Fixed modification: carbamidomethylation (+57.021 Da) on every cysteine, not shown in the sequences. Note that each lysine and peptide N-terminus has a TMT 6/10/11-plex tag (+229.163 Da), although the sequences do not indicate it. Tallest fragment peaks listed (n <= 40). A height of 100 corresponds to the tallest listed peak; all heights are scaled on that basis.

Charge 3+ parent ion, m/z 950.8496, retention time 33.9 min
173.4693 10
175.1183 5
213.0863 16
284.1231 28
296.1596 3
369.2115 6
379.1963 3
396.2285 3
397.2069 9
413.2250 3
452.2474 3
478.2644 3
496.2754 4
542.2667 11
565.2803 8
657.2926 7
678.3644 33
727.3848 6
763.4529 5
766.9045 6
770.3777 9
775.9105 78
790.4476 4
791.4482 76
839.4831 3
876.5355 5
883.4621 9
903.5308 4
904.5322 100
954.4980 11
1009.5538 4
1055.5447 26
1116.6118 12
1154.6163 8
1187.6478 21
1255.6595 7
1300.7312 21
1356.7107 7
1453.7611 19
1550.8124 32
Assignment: DGYLIIPDALPPTTVTALLDETHR (prob. 99%)
Elemental formula: C126[13C]4H209N30[15N]O40; Error: -3.8 ppm; Bond coverage: 19 of 23; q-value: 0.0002; Residues whose order the peaks leave open: D1-Y3, P7-D8, T22-H23
Peaks accounted for: 175.12 (y1) | 413.23 (y3) | 542.27 (y4) | 657.29 (y5) | 770.38 (y6) | 883.46 (y7) | 954.50 (y8) | 1055.54 (y9) | 1154.62 (y10) | 1255.66 (y11) | 1356.71 (y12) | 1453.76 (y13) | 727.38 (y13^2+) | 1550.81 (y14) | 775.91 (y14^2+) | 565.28 (b3) | 678.36 (b4) | 791.45 (b5) | 904.53 (b6) | 1116.61 (b8) | 1187.65 (b9) | 1300.73 (b10) | 766.90 (y14-H2O^2+) | 763.45 (a5) | 876.54 (a6) | 213.09 (internal-PD) | 284.12 (internal-PDA) | 296.16 (internal-PPT) | 397.21 (internal-IPDA) | 496.28 (internal-PPTTV)

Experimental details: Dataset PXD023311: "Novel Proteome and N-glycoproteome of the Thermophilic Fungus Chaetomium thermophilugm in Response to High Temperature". Organism: Thermochaetoides thermophila. Conditions of this sample: strain: CGMCC 3.17990; material: mycelium; medium: CCM medium; time: 3 days growth; temperature: 30, 50 and 55 °C mixed in one TMT set; fraction: 3. The proteins underwent trypsin digestion. Data were collected with HCD fragmentation on Q Exactive Plus.